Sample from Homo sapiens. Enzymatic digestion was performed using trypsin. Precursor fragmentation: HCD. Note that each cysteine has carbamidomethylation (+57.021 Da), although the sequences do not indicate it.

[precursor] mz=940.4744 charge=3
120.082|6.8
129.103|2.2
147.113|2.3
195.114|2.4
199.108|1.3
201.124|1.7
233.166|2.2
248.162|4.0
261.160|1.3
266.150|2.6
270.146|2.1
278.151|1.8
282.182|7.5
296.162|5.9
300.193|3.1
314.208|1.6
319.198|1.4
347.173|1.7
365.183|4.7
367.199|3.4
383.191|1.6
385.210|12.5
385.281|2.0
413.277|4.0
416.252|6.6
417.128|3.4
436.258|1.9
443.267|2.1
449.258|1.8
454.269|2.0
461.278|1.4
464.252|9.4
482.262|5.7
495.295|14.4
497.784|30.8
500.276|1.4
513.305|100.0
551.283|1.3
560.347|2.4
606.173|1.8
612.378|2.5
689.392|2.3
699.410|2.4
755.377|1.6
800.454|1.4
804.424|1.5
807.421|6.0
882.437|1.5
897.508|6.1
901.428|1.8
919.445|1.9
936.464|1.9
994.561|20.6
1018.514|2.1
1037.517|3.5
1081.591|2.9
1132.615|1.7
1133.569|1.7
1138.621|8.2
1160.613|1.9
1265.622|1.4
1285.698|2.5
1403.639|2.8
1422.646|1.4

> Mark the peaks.
147.11 is y1, 248.16 is y2, 319.20 is y3, 416.25 is y4, 513.31 is y5, 612.38 is y6, 699.41 is y7, 800.45 is y8, 897.51 is y9, 449.26 is y9^2, 994.56 is y10, 497.78 is y10^2, 1081.59 is y11, 1138.62 is y12, 300.19 is b3, 413.28 is b4, 560.35 is b5, 689.39 is b6, 804.42 is b7, 919.45 is b8, 1018.51 is b9, 129.10 is y1-H2O, 495.30 is y5-H2O, 282.18 is b3-H2O, 901.43 is b8-H2O, 1403.64 is b14-H2O, 385.28 is a4, 195.11 is int(PP), 199.11 is int(PT), 201.12 is int(SL), 233.17 is int(LF-CO), 261.16 is int(LF), 266.15 is int(PPA), 270.15 is int(PAT), 278.15 is int(PPT-H2O), 296.16 is int(PPT), 314.21 is int(SLL), 367.20 is int(PPAT), 385.21 is int(PTSV), 461.28 is int(SLLF), 482.26 is int(PPTSV), 120.08 is imm(F)

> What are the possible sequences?
1. VSLLFEDDVDSGGSLFGSPPTSVPPATK | high, 99%

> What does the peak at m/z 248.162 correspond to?
The peak at m/z 248.162 comes from y2, that is, the last 2 residues (TK), charge 1+.